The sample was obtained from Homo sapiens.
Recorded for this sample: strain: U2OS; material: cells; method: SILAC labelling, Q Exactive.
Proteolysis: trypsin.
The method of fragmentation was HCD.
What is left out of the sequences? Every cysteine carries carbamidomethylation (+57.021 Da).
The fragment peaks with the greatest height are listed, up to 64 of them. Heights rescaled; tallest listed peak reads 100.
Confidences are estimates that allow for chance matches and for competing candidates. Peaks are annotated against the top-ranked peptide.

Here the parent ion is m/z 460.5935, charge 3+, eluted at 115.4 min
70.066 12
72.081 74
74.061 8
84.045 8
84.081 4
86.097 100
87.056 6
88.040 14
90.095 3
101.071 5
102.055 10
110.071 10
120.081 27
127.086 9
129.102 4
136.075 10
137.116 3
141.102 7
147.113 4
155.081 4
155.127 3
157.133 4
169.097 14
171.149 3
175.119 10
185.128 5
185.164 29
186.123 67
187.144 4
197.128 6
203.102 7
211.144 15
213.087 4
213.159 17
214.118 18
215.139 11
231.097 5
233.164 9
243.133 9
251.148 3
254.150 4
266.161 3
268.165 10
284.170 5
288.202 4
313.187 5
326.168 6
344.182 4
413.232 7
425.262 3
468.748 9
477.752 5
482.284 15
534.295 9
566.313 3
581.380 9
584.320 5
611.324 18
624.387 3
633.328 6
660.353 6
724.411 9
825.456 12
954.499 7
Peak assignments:
- y1 +R, 175.119
- y2 +L, 288.202
- y3 +H, 425.262
- y4 +G, 482.284
- y5 +E, 611.324
- y6 +L, 724.411
- y7 +T, 825.456
- y7^2+, 413.232
- y8 +Q[+0.9840], 954.499
- y8^2+, 477.752
- y9^2+ +L, 534.295
- b2 +NV, 214.118
- b3 +V, 313.187
- y8-H2O^2+, 468.748
- a1, 87.056
- a2, 186.123
- int(VL-CO), 185.164
- int(TL-CO), 187.144
- int(TL-H2O), 197.128
- int(Q[+0.9840]T-CO), 203.102
- int(Q[+0.9840]T-H2O), 213.087
- int(VL), 213.159
- int(TL), 215.139
- int(Q[+0.9840]T), 231.097
- int(LQ[+0.9840]), 243.133
- int(HL), 251.148
- int(LQ[+0.9840]T-H2O), 326.168
- int(LQ[+0.9840]T), 344.182
- imm V, 72.081
- imm T, 74.061
- imm E-H2O, 84.045
- imm L/I, 86.097
- imm E, 102.055
- imm H, 110.071
Matches:
* NVVLQ[+0.9840]TLEGHLR, near certain
Mods: deamidation on Q5 | Chemical formula: C60H102N18O19 | Monoisotopic mass: 1378.7569 Da | Precursor error: +1.3 ppm | Share of listed intensity explained: 71% | Bond coverage: 10 of 11 | Precursor neutral mass: 1378.759 Da | Order not shown by the fragments: N1-V2